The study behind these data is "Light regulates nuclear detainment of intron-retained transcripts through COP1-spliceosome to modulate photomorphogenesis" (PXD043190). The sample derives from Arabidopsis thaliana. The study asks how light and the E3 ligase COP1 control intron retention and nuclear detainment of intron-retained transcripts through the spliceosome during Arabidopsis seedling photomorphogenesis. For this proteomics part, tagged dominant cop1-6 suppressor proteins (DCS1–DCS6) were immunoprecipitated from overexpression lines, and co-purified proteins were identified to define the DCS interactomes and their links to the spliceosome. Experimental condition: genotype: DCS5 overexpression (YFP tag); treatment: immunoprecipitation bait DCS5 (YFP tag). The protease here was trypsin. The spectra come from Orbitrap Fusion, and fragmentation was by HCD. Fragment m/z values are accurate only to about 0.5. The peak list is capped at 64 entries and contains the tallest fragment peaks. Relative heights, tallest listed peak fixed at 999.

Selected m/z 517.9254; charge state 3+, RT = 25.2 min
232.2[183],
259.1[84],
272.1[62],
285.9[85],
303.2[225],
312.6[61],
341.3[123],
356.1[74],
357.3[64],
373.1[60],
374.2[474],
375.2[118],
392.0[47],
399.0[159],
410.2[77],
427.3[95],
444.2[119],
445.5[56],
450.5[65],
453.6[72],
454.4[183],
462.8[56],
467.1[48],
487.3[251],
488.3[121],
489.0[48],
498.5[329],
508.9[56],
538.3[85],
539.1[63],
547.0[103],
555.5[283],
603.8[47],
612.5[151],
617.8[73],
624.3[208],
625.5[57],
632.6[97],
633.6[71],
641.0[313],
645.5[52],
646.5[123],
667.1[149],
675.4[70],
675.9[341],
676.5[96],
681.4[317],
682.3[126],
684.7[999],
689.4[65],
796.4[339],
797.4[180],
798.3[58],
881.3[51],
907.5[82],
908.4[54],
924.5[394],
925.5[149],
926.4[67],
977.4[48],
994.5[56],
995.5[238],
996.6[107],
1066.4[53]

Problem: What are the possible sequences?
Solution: ALSGNNAQDGHLAAGR 99%

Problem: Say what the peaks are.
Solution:
- 684.7: y14 2+
- 374.2: y4
- 924.5: y9
- 796.4: y8
- 498.5: y10 2+
- 681.4: y7
- 641.0: y13 2+
- 555.5: y11 2+
- 487.3: y5
- 995.5: y10
- 303.2: y3
- 624.3: y6
- 232.2: y2
- 797.4: y8 13C
- 399.0: y8 2+
- 612.5: y12 2+
- 925.5: y9 13C
- 682.3: y7 13C
- 341.3: y7 2+
- 375.2: y4 13C
- 996.6: y10 13C
- 427.3: b9-H2O 2+
- 907.5: y9-NH3
- 675.4: y14-H2O 2+
- 689.4: b15 2+
- 272.1: b3
- 462.8: y9 2+
- 908.4: y9-NH3 13C

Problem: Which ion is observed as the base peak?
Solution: The signal at m/z 684.7 is annotated y14 2+: the last 14 residues (SGNNAQDGHLAAGR), charge 2+.

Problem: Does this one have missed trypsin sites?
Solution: None were missed.

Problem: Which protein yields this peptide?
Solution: Kinase family with ARM repeat domain-containing protein (CTEXP, F4II29), residues 52 to 67; the same sequence is also encoded elsewhere (other genes: 1).